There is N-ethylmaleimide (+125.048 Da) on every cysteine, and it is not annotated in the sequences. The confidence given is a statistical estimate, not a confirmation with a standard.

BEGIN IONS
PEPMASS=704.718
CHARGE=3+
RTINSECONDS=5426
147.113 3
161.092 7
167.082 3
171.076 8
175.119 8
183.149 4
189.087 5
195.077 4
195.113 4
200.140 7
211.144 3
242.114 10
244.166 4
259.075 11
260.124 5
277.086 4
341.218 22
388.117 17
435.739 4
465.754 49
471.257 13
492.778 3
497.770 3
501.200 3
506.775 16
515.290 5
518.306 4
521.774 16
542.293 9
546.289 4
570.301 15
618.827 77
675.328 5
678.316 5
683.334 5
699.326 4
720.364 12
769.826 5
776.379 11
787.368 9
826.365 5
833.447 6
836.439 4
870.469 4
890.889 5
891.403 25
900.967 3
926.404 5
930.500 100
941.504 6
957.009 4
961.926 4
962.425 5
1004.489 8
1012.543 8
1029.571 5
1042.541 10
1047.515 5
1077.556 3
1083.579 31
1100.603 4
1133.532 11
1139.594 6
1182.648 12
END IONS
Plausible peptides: {"AKLQGSAVDAAAVPLSDSQKR": "99%"}
Mods: none; Elemental formula: C89H154N28O31; Monoisotopic mass: 2111.1335 Da; Backbone bonds with an ion: 11 of 20; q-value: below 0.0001; Source protein: Protein 4.1 homolog (cora, Q9V8R9); Order not shown by the fragments: A1-K2, L3-Q4, G5-D9, S16-D17, S18-K20
Annotated peaks: y1 at 175.119, PL-28 internal at 183.149, b2 at 200.140, PL internal at 211.144, b9^2 at 435.739, y8^2 at 465.754, b10^2 at 471.257, b11-18^2 at 497.770, b11^2 at 506.775, y9^2 at 515.290, y4 at 518.306, b12^2 at 542.293, y6 at 720.364, y7 at 833.447, y17^2 at 836.439, b9 at 870.469, y8 at 930.500, b10 at 941.504, y19^2 at 957.009, b11 at 1012.543, y9 at 1029.571, b12 at 1083.579, y10 at 1100.603, b13 at 1182.648

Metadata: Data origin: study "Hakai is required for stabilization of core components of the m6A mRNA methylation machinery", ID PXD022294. The sample comes from Drosophila melanogaster. The study asks how the E3 ubiquitin ligase Hakai contributes to the m6A mRNA methyltransferase complex in Drosophila S2R+ cells. Proteome analyses compared Hakai-depleted cells with lacZ dsRNA control cells using SILAC forward and reverse label swaps, and label-free proteomes were acquired for control knockdowns. The sample: strain: S2R+; material: cells; genotype: control knockdown (lacZ dsRNA). Digest: trypsin. For these measurements the instrument was Q Exactive Plus and fragmentation was done by HCD.